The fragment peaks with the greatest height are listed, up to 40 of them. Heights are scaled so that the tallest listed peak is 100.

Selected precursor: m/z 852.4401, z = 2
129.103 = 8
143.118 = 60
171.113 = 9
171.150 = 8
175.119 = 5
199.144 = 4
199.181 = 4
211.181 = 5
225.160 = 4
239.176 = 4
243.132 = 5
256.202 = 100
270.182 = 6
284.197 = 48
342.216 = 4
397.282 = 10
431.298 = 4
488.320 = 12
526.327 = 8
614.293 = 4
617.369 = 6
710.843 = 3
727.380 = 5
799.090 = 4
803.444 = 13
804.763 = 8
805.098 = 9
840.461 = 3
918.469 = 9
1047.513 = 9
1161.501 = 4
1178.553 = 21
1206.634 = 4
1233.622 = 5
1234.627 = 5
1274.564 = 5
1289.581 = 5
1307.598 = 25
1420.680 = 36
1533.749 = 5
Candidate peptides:
1. [Carbamidomethyl]-LLIEMEDWEGGKVK [0.75]
2. none of these [0.25]
Peak labels:
129.103 = 8 (y1-H2O)
143.118 = 60 (a1)
171.113 = 9 (b1)
171.150 = 8 (unassigned)
175.119 = 5 (unassigned)
199.144 = 4 (unassigned)
199.181 = 4 (unassigned)
211.181 = 5 (unassigned)
225.160 = 4 (unassigned)
239.176 = 4 (unassigned)
243.132 = 5 (internal IE)
256.202 = 100 (a2)
270.182 = 6 (unassigned)
284.197 = 48 (b2)
342.216 = 4 (internal GGKV)
397.282 = 10 (b3)
431.298 = 4 (y4)
488.320 = 12 (y5)
526.327 = 8 (b4)
614.293 = 4 (unassigned)
617.369 = 6 (y6)
710.843 = 3 (y12²⁺)
727.380 = 5 (unassigned)
799.090 = 4 (unassigned)
803.444 = 13 (y7)
804.763 = 8 (unassigned)
805.098 = 9 (unassigned)
840.461 = 3 (unassigned)
918.469 = 9 (y8)
1047.513 = 9 (y9)
1161.501 = 4 (unassigned)
1178.553 = 21 (y10)
1206.634 = 4 (unassigned)
1233.622 = 5 (unassigned)
1234.627 = 5 (unassigned)
1274.564 = 5 (unassigned)
1289.581 = 5 (y11-H2O)
1307.598 = 25 (y11)
1420.680 = 36 (y12)
1533.749 = 5 (unassigned)

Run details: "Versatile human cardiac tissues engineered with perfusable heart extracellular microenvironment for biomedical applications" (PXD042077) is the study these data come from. Sample origin: Sus scrofa domesticus. Conditions of this sample: material: decellularized heart extracellular matrix hydrogel. The enzyme used for digestion was trypsin. Acquired on Q Exactive HF with HCD.